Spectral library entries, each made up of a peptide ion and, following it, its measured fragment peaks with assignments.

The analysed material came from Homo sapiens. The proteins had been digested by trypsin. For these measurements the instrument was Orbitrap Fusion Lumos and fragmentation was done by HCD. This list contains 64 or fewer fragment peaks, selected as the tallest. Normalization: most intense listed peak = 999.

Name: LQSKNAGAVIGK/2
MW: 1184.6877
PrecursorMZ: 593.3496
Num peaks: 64
120.081 239
129.102 999 y(1)-H2O
130.086 200 y(1)-NH3
131.118 180
136.076 332
143.117 92
147.113 309 y(1)
149.131 128
167.083 89
173.128 193
175.119 309
186.122 140 y(2)-H2O
187.143 105
197.127 132
201.122 90
204.134 501 y(2)
215.138 135
216.135 102
225.123 127 b(2)-NH3
228.170 133
240.134 89
242.150 401 b(2)
258.146 95
270.054 113
286.152 98
296.196 130
317.218 278 y(3)
329.184 103 b(3)
355.070 399
413.212 83
436.769 238
464.191 150
472.780 176 y(10)++
478.264 90
486.304 168
518.206 91
525.325 118
527.811 155 y(11)-H2O++
528.302 221 y(11)-NH3++
536.813 216 y(11)++
540.292 207
540.625 165
575.285 115
575.833 116
576.327 107
584.288 98
584.354 202 precursor-H2O++
584.852 246 precursor-H2O++ M+1
628.336 105
631.353 407
645.316 97
729.422 313 y(8)
730.414 89
744.438 591
752.393 126 b(8)-H2O
768.408 95
770.415 124 b(8)
857.515 122 y(9)
869.482 219 b(9)
872.533 311
899.459 92
944.555 676 y(10)
971.606 149
982.572 143 b(10)
Conf.: secure, 99%

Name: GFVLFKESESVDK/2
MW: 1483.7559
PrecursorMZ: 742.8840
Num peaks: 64
120.081 62 imm F
129.102 100 y(1)-H2O
130.086 24 y(1)-NH3
136.076 68
147.113 49 y(1)
159.092 16
165.070 22
167.085 999
171.112 19
173.129 21
175.119 53
177.102 44 a(2)
185.165 13
197.129 21
201.123 19
205.097 49 b(2)
226.118 17
228.134 15
233.164 13
242.149 15
259.144 19
262.140 27 y(2)
299.171 15
304.165 107 b(3)
322.188 22
325.198 18
328.203 22
331.212 17
351.214 13
417.251 24 b(4)
448.240 15 y(4)
591.309 22 y(10)++
640.841 24 y(11)++
664.314 24 y(6)
697.391 22
706.385 15
714.384 13
720.372 14
728.346 14
733.891 29
734.376 18 precursor-NH3++
775.352 13 y(7)-H2O
792.343 19
793.354 48 y(7)
807.401 17
908.456 18
916.400 27
921.454 73 y(8)
966.477 13
980.383 36
981.416 21
999.489 17
1020.502 13 b(9)-NH3
1022.016 16
1029.535 18
1030.021 32
1032.006 18
1050.513 13 y(9)-H2O
1057.518 14
1068.515 91 y(9)
1181.603 57 y(10)
1317.685 58
1319.656 36
1338.656 13 b(12)
Conf.: secure, 99%

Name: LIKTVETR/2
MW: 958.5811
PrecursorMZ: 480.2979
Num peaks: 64
120.081 158
129.065 38
129.091 34
129.102 999
130.086 165
136.076 287
142.123 126
143.117 64
147.113 289
152.106 59
161.092 51
167.084 51
169.132 63
171.112 38
173.128 51
175.070 39
175.119 175 y(1)
187.144 240
189.086 71
197.128 42
199.180 411 a(2)
201.122 63
215.138 150
227.175 91 b(2)
242.185 65
251.151 36
276.167 153 y(2)
292.166 35
310.175 233
318.092 139
358.207 58 y(6)-H2O++
358.701 89 y(6)-NH3++
367.213 470 y(6)++
386.212 36
404.732 47
405.208 40 y(3)
419.139 71
423.754 106 y(7)++
454.268 126
471.290 91 precursor-H2O++
499.288 38
504.273 109 y(4)
511.780 57
551.315 35
569.290 101
586.300 37
605.325 522 y(5)
612.808 386
619.346 36
632.317 36
648.361 35
654.325 60
662.344 43
663.332 438
668.323 65
680.361 173
703.383 35
733.419 623 y(6)
802.357 47
808.457 227
846.495 44 y(7)
903.405 48
907.520 68
959.508 35
Conf.: secure, 99%

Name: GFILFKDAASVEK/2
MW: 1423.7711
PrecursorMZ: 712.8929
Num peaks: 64
120.081 389 imm F
129.102 534 y(1)-H2O
130.086 166 y(1)-NH3
136.076 288
143.118 95
147.113 364 y(1)
157.134 93
159.092 66
167.085 631
173.129 94
175.119 160
177.102 270 a(2)
183.113 57
185.165 75
197.128 57
199.180 105 int. IL-CO
201.124 66
205.097 283 b(2)
227.176 72 int. IL
233.165 65 int. FI-CO
240.134 100
258.145 249 y(2)-H2O
261.160 82 int. FI
273.160 130
276.153 217 y(2)
318.181 903 b(3)
375.225 89 y(3)
424.231 71 y(8)++
431.265 258 b(4)
462.258 139 y(4)
465.246 63
497.767 81 y(9)++
533.300 100
550.337 65 a(5)
554.305 330 y(10)++
572.307 62
578.333 98 b(5)
604.331 187 y(6)
610.848 280 y(11)++
691.361 65
701.353 93 y(7)-H2O
703.894 115 precursor-H2O++
704.388 130
719.358 462 y(7)
759.414 74
821.456 120 b(7)
822.446 65
829.442 61 y(8)-H2O
832.455 114
847.451 643 y(8)
867.517 114
868.504 62
893.485 73
906.510 60
909.476 57
963.529 117 b(9)
977.514 75
994.519 999 y(9)
1032.548 77 b(10)-H2O
1050.563 120 b(10)
1107.603 620 y(10)
1149.625 92 b(11)
1220.683 76 y(11)
1278.673 84 b(12)
Conf.: secure, 99%

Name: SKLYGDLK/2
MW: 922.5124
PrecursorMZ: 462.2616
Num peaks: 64
120.080 147
123.117 39
129.066 40
129.102 999 y(1)-H2O
130.087 164 y(1)-NH3
136.076 295 imm Y
141.065 35
141.102 45
143.118 150
145.097 63
147.113 311 y(1)
149.131 86
157.134 35
167.084 52
169.133 49
173.128 37
175.119 320
183.113 35
185.164 46
187.144 125
189.086 45
197.128 63
198.123 52 b(2)-H2O
199.180 57
200.139 54
201.123 74
202.106 110
204.111 66
204.133 38
216.134 113 b(2)
218.149 53
223.154 91
226.119 37
242.185 37 y(2)-H2O
251.149 81
260.197 151 y(2)
272.171 39
292.134 38
300.125 97
318.136 69
329.220 39 b(3)
341.018 59
359.028 184
377.177 47
429.089 143
432.244 43 y(4)
444.229 78
446.744 94
446.993 49
453.723 47
454.255 79
464.208 90
532.628 43
558.271 36
595.310 130 y(5)
635.361 48
664.343 43
672.424 56
708.394 185 y(6)
728.093 35
760.385 37 b(7)-NH3
778.397 48
785.486 37
810.463 36
Conf.: secure, 99%